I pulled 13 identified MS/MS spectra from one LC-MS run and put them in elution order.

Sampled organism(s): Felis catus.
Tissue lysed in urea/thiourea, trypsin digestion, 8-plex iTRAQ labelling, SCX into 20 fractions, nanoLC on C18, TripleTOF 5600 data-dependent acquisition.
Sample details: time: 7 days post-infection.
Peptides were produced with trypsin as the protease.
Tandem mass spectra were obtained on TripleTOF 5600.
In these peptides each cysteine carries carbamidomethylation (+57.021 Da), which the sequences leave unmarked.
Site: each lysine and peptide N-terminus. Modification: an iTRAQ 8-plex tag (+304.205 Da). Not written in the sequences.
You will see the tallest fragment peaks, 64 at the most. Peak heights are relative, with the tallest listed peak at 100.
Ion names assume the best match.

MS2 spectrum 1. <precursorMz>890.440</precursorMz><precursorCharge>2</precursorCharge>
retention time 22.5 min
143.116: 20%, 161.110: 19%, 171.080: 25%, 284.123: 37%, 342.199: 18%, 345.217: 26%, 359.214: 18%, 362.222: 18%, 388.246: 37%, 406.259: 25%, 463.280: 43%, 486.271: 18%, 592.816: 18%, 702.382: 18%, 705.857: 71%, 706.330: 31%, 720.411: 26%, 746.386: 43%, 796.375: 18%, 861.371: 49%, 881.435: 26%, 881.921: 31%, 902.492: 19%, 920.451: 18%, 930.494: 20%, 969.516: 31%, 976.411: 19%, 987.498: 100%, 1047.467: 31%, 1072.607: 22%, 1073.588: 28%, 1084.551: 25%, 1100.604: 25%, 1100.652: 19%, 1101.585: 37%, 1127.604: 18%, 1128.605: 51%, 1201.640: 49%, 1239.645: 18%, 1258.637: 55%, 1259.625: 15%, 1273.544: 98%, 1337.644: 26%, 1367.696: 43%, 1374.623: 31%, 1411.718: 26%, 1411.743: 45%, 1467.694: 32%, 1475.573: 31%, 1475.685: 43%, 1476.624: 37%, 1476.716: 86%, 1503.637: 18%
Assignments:
* 976.411 = y8
* 1273.544 = y11
* 406.259 = b1
* 881.921 = p-NH3++
Candidates, best first:
#1 TTPEADDWSNPSR (confidence 90%)
Bonds covered: 3 of 12
Source protein: Protein-serine/threonine kinase (PDK3, A0ABI7YB08)
Measured neutral mass: 1778.865 Da

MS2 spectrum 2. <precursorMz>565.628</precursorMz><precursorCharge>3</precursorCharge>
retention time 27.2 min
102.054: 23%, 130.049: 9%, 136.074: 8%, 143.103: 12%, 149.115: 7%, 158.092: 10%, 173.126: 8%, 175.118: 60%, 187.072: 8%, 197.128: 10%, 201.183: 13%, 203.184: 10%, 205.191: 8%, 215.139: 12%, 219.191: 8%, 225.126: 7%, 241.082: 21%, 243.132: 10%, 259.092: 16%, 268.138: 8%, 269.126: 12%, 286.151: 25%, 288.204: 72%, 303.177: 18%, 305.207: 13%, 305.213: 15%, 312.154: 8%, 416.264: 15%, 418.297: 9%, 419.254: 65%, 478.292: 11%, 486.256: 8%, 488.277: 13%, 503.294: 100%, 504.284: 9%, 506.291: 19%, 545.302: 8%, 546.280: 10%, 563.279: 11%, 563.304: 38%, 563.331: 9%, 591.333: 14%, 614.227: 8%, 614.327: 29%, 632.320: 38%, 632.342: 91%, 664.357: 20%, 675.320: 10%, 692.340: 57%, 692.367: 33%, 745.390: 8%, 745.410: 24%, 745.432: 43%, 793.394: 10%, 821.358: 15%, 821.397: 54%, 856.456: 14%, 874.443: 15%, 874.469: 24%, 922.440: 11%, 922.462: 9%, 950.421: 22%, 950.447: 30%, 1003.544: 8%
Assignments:
* 175.118 = y1
* 303.177 = y2
* 416.264 = y3
* 503.294 = y4
* 632.342 = y5
* 745.410 = y6
* 874.469 = y7
* 419.254 = b1
* 506.291 = b2
* 563.304 = b3
* 692.340 = b4
* 821.397 = b5
* 950.447 = b6
* 158.092 = y1-NH3
* 286.151 = y2-NH3
* 614.327 = y5-H2O
* 856.456 = y7-H2O
* 488.277 = b2-H2O
* 545.302 = b3-H2O
* 546.280 = b3-NH3
* 675.320 = b4-NH3
* 478.292 = a2
* 664.357 = a4
* 793.394 = a5
* 922.440 = a6
* 187.072 = int GE
* 215.139 = int EL-CO
* 241.082 = int EE-H2O
* 243.132 = int EL
* 259.092 = int EE
* 102.054 = E immonium
* 305.213 = intact tag
Candidates, best first:
#1 NSGEEELESLQR (confidence 99%)
Bonds covered: 11 of 11
Source protein: Rho GTPase activating protein 25 (ARHGAP25, A0ABI7XC87)
Measured neutral mass: 1693.862 Da

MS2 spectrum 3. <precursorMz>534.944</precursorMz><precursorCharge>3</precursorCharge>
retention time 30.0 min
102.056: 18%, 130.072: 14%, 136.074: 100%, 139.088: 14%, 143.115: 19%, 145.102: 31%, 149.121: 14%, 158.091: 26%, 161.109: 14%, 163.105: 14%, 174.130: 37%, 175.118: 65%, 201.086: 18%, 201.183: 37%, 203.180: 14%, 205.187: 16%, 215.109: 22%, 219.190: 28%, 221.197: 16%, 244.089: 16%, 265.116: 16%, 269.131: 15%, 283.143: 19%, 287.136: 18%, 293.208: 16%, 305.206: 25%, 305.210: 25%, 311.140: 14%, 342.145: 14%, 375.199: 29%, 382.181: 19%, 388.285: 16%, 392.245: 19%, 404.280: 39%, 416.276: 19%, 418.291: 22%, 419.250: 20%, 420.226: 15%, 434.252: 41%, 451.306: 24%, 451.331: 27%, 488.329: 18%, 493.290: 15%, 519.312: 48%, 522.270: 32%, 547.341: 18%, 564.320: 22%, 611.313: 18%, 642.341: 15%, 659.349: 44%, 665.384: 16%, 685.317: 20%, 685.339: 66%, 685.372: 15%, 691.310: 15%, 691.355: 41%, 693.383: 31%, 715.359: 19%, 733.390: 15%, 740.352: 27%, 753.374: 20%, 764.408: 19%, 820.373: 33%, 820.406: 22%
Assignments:
* 175.118 = y1
* 740.352 = y5
* 392.245 = b1
* 493.290 = b2
* 564.320 = b3
* 693.383 = b4
* 764.408 = b5
* 158.091 = y1-NH3
* 102.056 = E immonium
* 136.074 = Y immonium
* 305.210 = intact tag
Candidates, best first:
#1 STAEAVEYICR (confidence 98%)
Bonds covered: 7 of 10
Source protein: RNA helicase (DNAI3, A0ABI7X8E1)
Measured neutral mass: 1601.810 Da

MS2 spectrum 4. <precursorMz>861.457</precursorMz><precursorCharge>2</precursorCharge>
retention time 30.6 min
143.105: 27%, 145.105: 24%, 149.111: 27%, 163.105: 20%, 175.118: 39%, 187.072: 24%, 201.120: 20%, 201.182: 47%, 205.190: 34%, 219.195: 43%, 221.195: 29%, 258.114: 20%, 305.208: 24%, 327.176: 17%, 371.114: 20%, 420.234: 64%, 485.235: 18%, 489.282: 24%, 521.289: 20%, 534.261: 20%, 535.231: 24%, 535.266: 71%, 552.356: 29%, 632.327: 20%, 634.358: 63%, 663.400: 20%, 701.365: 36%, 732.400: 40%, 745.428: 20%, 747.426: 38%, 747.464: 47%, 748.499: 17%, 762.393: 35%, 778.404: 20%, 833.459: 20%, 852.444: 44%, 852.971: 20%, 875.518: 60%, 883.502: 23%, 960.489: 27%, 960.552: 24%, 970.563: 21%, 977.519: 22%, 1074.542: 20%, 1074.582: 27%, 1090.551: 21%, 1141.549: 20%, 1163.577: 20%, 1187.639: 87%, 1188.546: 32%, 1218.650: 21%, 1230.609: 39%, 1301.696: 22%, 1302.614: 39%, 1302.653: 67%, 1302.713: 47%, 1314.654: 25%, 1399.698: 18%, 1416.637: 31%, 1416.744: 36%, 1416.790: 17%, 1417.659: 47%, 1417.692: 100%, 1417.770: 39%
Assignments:
* 175.118 = y1
* 632.327 = y5
* 745.428 = y6
* 960.489 = y8
* 1074.542 = y9
* 1187.639 = y10
* 1302.653 = y11
* 420.234 = b1
* 535.266 = b2
* 762.393 = b4
* 1090.551 = b7
* 1218.650 = b8
* 1417.659 = b10-NH3
* 852.444 = p-H2O++
* 305.208 = intact tag
Candidates, best first:
#1 DDLNSQLQESLR (confidence 99%)
Bonds covered: 8 of 11
Source protein: GRIP1 associated protein 1 (GRIPAP1, A0ABI7W379)
Measured neutral mass: 1720.899 Da

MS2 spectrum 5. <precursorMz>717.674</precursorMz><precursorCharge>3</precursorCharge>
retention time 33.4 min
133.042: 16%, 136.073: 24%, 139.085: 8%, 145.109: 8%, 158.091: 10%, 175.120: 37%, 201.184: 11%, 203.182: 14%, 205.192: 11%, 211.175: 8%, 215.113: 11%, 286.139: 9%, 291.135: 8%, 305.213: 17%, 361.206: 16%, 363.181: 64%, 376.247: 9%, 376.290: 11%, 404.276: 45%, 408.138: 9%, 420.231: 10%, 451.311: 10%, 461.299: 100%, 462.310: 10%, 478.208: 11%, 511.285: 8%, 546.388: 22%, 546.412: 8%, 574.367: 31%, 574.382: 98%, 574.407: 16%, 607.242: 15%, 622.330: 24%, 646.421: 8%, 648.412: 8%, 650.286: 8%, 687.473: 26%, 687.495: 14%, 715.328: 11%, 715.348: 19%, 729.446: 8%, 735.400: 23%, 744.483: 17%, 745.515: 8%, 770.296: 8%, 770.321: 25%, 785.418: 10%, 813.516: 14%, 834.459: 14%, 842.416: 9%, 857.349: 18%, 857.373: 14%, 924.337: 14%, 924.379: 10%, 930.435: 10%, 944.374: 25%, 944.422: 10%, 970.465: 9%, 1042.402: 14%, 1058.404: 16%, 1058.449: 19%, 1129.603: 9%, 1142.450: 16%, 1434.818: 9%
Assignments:
* 175.120 = y1
* 363.181 = y3
* 478.208 = y4
* 607.242 = y5
* 770.321 = y6
* 857.349 = y7
* 944.374 = y8
* 1058.404 = y9
* 404.276 = b1
* 461.299 = b2
* 574.382 = b3
* 687.473 = b4
* 744.483 = b5
* 158.091 = y1-NH3
* 215.113 = y2-NH3
* 1142.450 = y10-NH3
* 813.516 = b6-H2O
* 376.290 = a1
* 546.388 = a3
* 408.138 = int YED
* 133.042 = C(cam) immonium
* 136.073 = Y immonium
* 305.213 = intact tag
Candidates, best first:
#1 VGLIGSCTNSSYEDMGR as its M+1 isotope (confidence 90%)
Bonds covered: 13 of 16
Measured neutral mass: 2150.000 Da (M+1 peak)

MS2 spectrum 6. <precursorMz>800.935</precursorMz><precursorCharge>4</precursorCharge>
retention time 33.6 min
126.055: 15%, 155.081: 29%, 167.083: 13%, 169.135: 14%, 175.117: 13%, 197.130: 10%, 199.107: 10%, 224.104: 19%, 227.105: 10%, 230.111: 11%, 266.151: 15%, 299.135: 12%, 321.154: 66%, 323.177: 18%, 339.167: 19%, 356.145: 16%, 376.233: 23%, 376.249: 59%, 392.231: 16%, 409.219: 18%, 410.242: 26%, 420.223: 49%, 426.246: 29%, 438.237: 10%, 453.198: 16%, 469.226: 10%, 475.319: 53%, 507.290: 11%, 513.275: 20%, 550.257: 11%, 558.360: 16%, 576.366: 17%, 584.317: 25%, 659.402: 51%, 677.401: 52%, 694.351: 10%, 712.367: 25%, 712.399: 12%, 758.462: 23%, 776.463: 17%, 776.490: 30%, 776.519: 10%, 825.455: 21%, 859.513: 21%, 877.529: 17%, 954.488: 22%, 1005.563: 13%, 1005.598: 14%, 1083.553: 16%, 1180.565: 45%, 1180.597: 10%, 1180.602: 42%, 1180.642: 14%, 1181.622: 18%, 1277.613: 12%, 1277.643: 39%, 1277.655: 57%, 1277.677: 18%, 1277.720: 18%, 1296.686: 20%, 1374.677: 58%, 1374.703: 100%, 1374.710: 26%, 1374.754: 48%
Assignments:
* 175.117 = y1
* 426.246 = y4
* 513.275 = y5
* 584.317 = y6
* 712.367 = y7
* 825.455 = y8
* 954.488 = y9
* 1083.553 = y10
* 1180.597 = y11
* 1277.643 = y12
* 1374.703 = y13
* 376.249 = b1
* 475.319 = b2
* 576.366 = b3
* 677.401 = b4
* 776.490 = b5
* 877.529 = b6
* 1005.598 = b7
* 409.219 = y4-NH3
* 694.351 = y7-H2O
* 558.360 = b3-H2O
* 659.402 = b4-H2O
* 758.462 = b5-H2O
* 859.513 = b6-H2O
* 155.081 = int PG
* 169.135 = int PV-CO
* 197.130 = int PV
* 199.107 = int TP
* 227.105 = int PE
* 230.111 = int TQ
* 339.167 = int PGPS
* 356.145 = int PEE
* 438.237 = int PGPSV
* 453.198 = int PPEE
* 469.226 = int PEEL
Candidates, best first:
#1 AVTTVTQSTPVPGPSVPPPEELQASPGPR (confidence 99%)
Bonds covered: 18 of 28
Source protein: Fibronectin type-III domain-containing protein (HCFC1, A0ABI7VWJ8)
Measured neutral mass: 3199.711 Da

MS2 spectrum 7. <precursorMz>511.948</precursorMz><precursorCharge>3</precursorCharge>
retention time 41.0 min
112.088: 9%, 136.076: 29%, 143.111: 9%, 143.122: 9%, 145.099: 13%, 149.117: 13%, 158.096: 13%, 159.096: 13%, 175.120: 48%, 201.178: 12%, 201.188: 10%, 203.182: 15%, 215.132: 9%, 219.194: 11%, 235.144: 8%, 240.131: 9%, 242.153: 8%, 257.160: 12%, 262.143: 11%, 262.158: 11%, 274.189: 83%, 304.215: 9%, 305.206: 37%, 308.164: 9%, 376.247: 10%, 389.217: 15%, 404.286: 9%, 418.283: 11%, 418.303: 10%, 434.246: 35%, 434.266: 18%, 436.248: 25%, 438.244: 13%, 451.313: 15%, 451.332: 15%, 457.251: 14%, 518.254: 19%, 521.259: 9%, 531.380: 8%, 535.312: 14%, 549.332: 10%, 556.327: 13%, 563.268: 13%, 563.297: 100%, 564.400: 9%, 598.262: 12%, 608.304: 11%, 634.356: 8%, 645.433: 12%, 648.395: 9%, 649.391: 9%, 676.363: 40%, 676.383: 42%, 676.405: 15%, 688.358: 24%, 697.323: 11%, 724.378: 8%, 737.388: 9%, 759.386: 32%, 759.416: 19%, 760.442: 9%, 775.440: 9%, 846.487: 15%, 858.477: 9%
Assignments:
* 175.120 = y1
* 274.189 = y2
* 389.217 = y3
* 518.254 = y4
* 688.358 = y6
* 759.386 = y7
* 858.477 = y8
* 563.297 = b2
* 676.383 = b3
* 775.440 = b4
* 846.487 = b5
* 158.096 = y1-NH3
* 257.160 = y2-NH3
* 535.312 = a2
* 648.395 = a3
* 112.088 = R-NH3 immonium
Candidates, best first:
#1 EELVAAVEDVR (confidence 99%)
Bonds covered: 8 of 10
Measured neutral mass: 1532.822 Da

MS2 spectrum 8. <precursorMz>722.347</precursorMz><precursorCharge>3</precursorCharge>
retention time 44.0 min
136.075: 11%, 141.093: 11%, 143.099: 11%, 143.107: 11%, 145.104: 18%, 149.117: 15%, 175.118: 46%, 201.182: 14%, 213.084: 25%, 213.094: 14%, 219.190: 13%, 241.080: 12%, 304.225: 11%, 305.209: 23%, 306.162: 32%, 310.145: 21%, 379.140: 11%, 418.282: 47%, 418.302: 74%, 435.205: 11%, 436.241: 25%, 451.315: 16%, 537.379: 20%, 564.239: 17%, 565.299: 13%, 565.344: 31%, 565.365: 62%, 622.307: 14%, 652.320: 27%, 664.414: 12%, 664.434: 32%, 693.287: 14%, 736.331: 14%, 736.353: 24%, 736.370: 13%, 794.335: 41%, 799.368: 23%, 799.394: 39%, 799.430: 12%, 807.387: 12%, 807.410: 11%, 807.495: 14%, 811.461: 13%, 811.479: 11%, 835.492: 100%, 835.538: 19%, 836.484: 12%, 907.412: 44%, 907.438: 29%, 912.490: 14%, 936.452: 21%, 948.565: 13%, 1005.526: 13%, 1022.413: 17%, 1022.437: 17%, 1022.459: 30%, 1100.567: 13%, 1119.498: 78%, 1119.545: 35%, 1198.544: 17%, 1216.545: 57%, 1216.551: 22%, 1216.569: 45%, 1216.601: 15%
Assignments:
* 175.118 = y1
* 652.320 = y5
* 799.394 = y6
* 912.490 = y7
* 1100.567 = y9
* 565.299 = b2
* 622.307 = b3
* 736.353 = b4
* 807.387 = b5
* 936.452 = b6
Candidates, best first:
#1 MEGNAEESTLFCFAVR (confidence 90%)
Bonds covered: 10 of 15
Source protein: Clathrin heavy chain (CLTC, A0ABI7Z5T9)
Measured neutral mass: 2164.019 Da

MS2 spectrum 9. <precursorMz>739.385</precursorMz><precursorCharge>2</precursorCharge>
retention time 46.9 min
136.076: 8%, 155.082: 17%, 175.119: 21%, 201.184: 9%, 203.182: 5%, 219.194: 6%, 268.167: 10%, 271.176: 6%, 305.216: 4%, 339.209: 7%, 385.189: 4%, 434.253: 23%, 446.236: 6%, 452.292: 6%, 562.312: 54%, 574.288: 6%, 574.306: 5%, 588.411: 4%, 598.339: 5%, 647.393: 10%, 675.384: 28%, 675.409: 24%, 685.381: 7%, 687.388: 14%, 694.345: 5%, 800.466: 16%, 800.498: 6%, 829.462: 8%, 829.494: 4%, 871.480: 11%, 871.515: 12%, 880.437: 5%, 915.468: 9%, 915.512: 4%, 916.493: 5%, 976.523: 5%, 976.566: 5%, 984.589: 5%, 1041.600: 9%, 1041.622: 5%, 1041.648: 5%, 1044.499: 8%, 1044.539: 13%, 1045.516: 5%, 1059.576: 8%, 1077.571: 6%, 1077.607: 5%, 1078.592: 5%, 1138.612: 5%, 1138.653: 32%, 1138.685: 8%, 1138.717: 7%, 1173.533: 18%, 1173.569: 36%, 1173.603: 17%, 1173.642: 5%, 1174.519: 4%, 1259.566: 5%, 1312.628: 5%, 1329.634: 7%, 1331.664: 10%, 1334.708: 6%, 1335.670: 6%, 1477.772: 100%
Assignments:
* 175.119 = y1
* 598.339 = y4
* 915.468 = y7
* 1044.499 = y8
* 434.253 = b1
* 694.345 = b3
* 880.437 = b5
* 271.176 = y2-NH3
* 1477.772 = p
* 136.076 = Y immonium
Candidates, best first:
#1 EEMVSYFLR (confidence 90%)
Bonds covered: 5 of 8
Source protein: RAS guanyl releasing protein 2 (RASGRP2, A0ABI8AQH9)
Measured neutral mass: 1476.755 Da

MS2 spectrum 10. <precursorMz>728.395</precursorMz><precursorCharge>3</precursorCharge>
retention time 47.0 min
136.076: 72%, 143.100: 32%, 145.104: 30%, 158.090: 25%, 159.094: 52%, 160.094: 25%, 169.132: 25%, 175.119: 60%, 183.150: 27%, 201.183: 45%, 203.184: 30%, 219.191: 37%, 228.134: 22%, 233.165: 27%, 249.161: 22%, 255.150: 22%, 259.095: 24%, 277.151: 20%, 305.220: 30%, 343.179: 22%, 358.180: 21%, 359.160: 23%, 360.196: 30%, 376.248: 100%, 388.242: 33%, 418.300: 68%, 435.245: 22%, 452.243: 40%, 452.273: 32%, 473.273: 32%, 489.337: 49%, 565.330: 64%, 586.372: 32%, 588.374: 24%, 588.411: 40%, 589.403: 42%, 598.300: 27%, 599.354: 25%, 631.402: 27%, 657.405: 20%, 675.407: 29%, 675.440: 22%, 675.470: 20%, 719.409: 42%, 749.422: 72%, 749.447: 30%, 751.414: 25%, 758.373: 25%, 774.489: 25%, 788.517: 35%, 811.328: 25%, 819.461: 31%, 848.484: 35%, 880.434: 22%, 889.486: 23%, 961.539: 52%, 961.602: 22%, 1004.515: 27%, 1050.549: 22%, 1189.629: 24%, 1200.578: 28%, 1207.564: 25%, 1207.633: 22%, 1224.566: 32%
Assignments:
* 175.119 = y1
* 880.434 = y7
* 1050.549 = y9
* 452.243 = b1
* 565.330 = b2
* 719.409 = b4
* 158.090 = y1-NH3
* 358.180 = y6-H2O++
Candidates, best first:
#1 M(+15.99)IPGVVDTGLFINMAER (confidence 90%)
Bonds covered: 6 of 16
Source protein: ribose-5-phosphate isomerase (RPIA, A0ABI7W082)
Measured neutral mass: 2182.163 Da

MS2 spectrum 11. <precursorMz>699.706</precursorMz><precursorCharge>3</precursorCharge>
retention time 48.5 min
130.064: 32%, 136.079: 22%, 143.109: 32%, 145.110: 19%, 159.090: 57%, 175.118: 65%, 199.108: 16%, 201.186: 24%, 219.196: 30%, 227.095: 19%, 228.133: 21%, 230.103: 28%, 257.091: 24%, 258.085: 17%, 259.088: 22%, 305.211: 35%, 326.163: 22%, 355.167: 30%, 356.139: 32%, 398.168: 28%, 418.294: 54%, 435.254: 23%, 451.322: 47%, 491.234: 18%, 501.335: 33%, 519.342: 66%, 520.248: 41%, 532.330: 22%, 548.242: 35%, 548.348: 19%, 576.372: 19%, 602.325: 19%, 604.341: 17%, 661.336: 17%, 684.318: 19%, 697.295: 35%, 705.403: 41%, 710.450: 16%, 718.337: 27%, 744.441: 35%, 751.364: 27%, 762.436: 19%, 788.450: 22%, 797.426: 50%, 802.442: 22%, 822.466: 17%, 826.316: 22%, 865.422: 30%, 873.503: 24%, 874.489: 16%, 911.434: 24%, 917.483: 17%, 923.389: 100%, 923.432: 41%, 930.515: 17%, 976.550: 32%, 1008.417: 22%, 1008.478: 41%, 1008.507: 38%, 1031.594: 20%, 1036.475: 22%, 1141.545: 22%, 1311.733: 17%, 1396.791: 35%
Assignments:
* 175.118 = y1
* 491.234 = y5
* 911.434 = y8
* 1008.478 = y9
* 576.372 = b3
* 705.403 = b4
* 976.550 = b7
* 788.450 = b5-H2O
* 305.211 = intact tag
Candidates, best first:
#1 TAVETLGIPCFLGGMAR (confidence 90%)
Bonds covered: 7 of 16
Source protein: 2-hydroxyacyl-CoA lyase 2 (ILVBL, A0ABI7ZVR3)
Measured neutral mass: 2096.096 Da

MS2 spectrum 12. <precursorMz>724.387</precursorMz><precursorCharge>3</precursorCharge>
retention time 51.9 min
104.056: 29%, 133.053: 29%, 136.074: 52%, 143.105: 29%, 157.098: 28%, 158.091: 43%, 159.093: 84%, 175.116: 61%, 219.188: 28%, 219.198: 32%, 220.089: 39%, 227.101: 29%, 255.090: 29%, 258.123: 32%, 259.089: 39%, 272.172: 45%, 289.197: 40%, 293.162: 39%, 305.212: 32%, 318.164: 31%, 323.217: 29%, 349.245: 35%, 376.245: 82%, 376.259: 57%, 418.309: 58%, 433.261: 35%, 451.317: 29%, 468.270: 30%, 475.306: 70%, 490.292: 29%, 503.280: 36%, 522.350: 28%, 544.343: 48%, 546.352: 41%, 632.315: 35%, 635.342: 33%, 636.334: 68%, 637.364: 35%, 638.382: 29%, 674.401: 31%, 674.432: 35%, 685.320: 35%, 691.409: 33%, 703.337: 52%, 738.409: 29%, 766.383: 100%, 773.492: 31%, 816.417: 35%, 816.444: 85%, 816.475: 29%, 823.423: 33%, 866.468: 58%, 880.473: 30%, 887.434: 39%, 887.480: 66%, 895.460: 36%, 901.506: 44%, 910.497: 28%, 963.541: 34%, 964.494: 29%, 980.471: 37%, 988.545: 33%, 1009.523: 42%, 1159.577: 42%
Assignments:
* 175.116 = y1
* 685.320 = y5
* 895.460 = y7
* 1009.523 = y8
* 635.342 = y10++
* 376.245 = b1
* 433.261 = b2
* 546.352 = b3
* 674.401 = b4
* 773.492 = b5
* 158.091 = y1-NH3
* 305.212 = intact tag
Candidates, best first:
#1 AGLQVEFINPIFEFSR (confidence 99%)
Bonds covered: 10 of 15
Measured neutral mass: 2170.139 Da

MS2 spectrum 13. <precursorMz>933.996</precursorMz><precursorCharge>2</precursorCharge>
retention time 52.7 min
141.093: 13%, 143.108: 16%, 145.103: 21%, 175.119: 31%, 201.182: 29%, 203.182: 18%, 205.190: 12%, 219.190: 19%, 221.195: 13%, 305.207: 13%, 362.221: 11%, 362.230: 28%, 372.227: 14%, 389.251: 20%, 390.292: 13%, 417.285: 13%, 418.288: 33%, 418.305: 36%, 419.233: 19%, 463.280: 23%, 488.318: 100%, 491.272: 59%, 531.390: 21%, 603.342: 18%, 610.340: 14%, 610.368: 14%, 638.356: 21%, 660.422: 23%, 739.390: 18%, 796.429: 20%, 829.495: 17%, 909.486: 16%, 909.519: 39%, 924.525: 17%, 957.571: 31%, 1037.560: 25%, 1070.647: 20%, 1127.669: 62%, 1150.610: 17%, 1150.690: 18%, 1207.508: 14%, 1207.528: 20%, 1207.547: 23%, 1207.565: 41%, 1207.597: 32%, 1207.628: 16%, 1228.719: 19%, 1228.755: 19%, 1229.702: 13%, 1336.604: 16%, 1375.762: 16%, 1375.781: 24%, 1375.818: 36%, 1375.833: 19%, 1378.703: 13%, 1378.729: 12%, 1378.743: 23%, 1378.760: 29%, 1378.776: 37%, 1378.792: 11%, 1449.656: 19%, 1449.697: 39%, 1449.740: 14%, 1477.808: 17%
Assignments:
* 175.119 = y1
* 1207.565 = y10
* 1336.604 = y11
* 1449.697 = y12
* 418.305 = b1
* 531.390 = b2
* 660.422 = b3
Candidates, best first:
#1 LLEPVVCMSDMLR (confidence 90%)
Bonds covered: 4 of 12
Source protein: vesicle-fusing ATPase (VPS4B, A0ABI7X8V3)
Measured neutral mass: 1865.977 Da